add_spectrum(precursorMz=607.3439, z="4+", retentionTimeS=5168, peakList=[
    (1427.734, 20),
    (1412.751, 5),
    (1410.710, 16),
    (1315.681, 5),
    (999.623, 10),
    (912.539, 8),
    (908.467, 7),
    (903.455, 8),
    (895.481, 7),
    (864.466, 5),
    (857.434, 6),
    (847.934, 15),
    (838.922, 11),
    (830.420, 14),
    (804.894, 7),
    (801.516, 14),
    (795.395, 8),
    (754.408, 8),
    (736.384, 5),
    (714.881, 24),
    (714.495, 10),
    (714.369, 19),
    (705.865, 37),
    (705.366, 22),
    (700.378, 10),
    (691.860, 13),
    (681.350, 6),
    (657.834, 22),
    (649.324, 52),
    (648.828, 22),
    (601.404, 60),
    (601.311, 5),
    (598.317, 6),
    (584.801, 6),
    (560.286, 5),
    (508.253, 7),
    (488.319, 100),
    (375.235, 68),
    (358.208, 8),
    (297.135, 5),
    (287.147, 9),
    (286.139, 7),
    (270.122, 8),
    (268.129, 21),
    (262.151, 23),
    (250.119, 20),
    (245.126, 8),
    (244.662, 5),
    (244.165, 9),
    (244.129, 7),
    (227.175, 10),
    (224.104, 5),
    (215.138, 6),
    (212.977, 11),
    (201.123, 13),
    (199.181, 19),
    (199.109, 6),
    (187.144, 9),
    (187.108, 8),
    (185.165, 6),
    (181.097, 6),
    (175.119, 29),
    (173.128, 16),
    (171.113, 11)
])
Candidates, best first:
1. QWLELHLHQEIPTSLLILSR - 90%
Modified residues: none | Elemental formula: C112H180N30O30 | Theoretical neutral mass: 2425.3482 Da | Intensity explained: 73% | Bond coverage: 9 of 19 | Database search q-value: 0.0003 | Protein: Mitochondrial proton/calcium exchanger protein (LETM1, Q0VCA3) | Order not fixed by the main ion series: Q1-E10, P12-T13
Ions assigned:
* 171.113 = internal-PT-CO
* 173.128 = internal-SL-CO
* 175.119 = y1+
* 181.097 = internal-PT-H2O
* 199.109 = internal-PT
* 199.181 = internal-LL-CO
* 201.123 = internal-SL
* 227.175 = internal-LL
* 244.662 = y4++
* 245.126 = y2-NH3+
* 262.151 = y2+
* 268.129 = internal-PTS-H2O
* 286.139 = internal-PTS
* 287.147 = a2+
* 297.135 = b2-H2O+
* 358.208 = y3-NH3+
* 375.235 = y3+
* 488.319 = y4+
* 508.253 = internal-LHQE
* 584.801 = b9-NH3++
* 601.404 = y5+
* 648.828 = b10-H2O++
* 649.324 = b10-NH3++
* 657.834 = b10++
* 705.366 = b11-H2O++
* 705.865 = b11-NH3++
* 714.369 = b11++
* 714.495 = y6+
* 801.516 = y7+
* 847.934 = b14-H2O++
* 999.623 = y9+
* 1410.710 = b11-NH3+
* 1427.734 = b11+

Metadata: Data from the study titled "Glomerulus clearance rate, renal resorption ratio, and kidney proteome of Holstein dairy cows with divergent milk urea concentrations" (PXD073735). Source species: Bos taurus. Proteins were digested with trypsin. Acquired on Q Exactive HF.